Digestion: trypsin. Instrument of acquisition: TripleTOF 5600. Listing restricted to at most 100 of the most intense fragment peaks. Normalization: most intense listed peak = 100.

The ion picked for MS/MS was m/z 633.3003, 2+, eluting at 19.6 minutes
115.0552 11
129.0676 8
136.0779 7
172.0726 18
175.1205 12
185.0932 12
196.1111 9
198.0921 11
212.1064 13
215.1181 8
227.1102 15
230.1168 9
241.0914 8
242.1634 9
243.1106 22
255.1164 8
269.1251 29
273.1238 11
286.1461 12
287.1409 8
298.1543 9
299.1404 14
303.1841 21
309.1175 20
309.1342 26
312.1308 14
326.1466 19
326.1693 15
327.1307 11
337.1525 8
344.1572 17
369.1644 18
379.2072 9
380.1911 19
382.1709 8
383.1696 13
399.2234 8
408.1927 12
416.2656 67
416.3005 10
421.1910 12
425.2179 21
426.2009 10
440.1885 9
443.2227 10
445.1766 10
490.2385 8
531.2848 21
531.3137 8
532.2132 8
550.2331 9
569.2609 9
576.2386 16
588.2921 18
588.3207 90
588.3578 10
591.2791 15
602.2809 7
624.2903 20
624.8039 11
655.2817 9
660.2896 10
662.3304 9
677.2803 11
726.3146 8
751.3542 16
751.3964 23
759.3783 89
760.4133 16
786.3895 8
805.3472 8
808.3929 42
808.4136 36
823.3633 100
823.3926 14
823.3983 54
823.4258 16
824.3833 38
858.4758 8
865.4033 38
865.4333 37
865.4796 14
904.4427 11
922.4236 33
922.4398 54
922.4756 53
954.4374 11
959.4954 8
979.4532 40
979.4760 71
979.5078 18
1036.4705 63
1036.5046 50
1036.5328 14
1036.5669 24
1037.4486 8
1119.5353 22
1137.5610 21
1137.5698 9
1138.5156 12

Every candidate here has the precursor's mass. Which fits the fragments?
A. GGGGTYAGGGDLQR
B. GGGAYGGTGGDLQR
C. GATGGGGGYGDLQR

Option: C; peptide: GATGGGGGYGDLQR. Match counts for b and y ions: 6 for A, 7 for B and 18 for C.

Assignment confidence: 99%
Fragment matches: b2 (129.0676) | Y immonium (136.0779) | int(GGG) (172.0726) | y1 (175.1205) | b3-18 (212.1064) | b3 (230.1168) | b4-18 (269.1251) | int(TGGG) (273.1238) | y2-17 (286.1461) | b4 (287.1409) | y2 (303.1841) | b5-18 (326.1466) | b5 (344.1572) | b6-18 (383.1696) | y3-17 (399.2234) | y3 (416.2656) | b7-18 (440.1885) | y10^2 (490.2385) | y4 (531.2848) | y12^2 (569.2609) | y5 (588.3207) | p-18^2 (624.2903) | p-17^2 (624.8039) | b9-18 (660.2896) | y6 (751.3542) | y7 (808.3929) | y8 (865.4033) | y9-18 (904.4427) | y9 (922.4398) | y10 (979.4532) | y11 (1036.4705) | y12-18 (1119.5353) | y12 (1137.5610)